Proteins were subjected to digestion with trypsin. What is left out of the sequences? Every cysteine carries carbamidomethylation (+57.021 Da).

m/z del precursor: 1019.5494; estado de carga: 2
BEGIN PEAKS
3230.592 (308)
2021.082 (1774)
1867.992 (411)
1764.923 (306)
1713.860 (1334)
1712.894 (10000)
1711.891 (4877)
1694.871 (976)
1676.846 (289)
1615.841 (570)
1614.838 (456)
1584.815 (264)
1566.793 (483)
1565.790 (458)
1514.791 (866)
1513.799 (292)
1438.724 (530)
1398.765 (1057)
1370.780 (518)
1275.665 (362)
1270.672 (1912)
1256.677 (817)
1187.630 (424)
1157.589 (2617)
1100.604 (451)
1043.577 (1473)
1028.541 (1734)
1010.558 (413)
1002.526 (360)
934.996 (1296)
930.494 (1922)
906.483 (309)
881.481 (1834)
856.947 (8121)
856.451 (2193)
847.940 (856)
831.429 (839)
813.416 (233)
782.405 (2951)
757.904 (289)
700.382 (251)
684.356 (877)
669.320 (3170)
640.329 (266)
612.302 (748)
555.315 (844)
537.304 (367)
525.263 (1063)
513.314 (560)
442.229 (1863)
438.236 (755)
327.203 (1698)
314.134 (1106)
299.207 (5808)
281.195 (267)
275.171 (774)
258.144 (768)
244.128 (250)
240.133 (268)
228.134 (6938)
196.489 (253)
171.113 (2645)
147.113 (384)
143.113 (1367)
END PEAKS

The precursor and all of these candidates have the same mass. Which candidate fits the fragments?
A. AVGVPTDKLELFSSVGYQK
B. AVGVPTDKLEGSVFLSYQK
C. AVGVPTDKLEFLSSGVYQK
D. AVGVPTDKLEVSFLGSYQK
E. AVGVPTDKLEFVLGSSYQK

It is E, AVGVPTDKLEFVLGSSYQK.

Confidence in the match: secure, 99%
Peaks accounted for: 147.11: y1 | 171.11: b2 | 228.13: b3 | 244.13: int. DK | 258.14: y2-17 | 275.17: y2 | 299.21: a4 | 314.13: int. PTD | 327.20: b4 | 438.24: y3 | 442.23: int. PTDK | 525.26: y4 | 555.32: int. PTDKL | 612.30: y5 | 640.33: b7 | 669.32: y6 | 684.36: int. PTDKLE | 782.41: y7 | 847.94: y15-17^2 | 856.45: y15^2 | 881.48: y8 | 1010.56: b10 | 1028.54: y9 | 1157.59: y10 | 1256.68: b12 | 1270.67: y11 | 1398.77: y12 | 1614.84: y14 | 1615.84: y14 M+1 | 1694.87: y15-17 | 1711.89: y15 | 1712.89: y15 M+1 | 1867.99: y17